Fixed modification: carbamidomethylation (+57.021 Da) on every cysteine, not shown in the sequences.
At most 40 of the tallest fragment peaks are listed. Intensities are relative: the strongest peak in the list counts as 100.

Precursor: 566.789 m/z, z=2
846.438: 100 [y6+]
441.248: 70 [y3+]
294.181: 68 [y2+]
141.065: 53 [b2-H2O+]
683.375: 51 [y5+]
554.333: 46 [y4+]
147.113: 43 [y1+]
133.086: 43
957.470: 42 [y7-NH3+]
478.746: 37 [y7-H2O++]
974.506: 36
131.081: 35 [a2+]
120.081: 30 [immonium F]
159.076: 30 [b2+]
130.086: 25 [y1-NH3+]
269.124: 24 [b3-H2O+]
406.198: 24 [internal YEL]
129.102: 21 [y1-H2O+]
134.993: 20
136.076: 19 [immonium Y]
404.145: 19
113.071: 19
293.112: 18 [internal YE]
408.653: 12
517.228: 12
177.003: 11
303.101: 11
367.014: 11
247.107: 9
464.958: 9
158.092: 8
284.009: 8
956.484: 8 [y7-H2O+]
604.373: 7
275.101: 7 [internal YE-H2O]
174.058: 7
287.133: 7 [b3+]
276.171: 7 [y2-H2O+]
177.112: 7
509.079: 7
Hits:
- GTQYELFFK (99%)
Mods: none
Calculated monoisotopic mass: 1131.5601 Da
Backbone bonds with an ion: 7 of 8
From protein: Chondroitin sulfate N-acetylgalactosaminyltransferase 2 (CSGALNACT2, Q8N6G5)
Location: 230-238
Observed mass: 1131.563 Da
Residues the ladder does not order: G1-T2

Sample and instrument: The origin of the sample is Homo sapiens. Digestion enzyme: trypsin. Peptide fragmentation: HCD.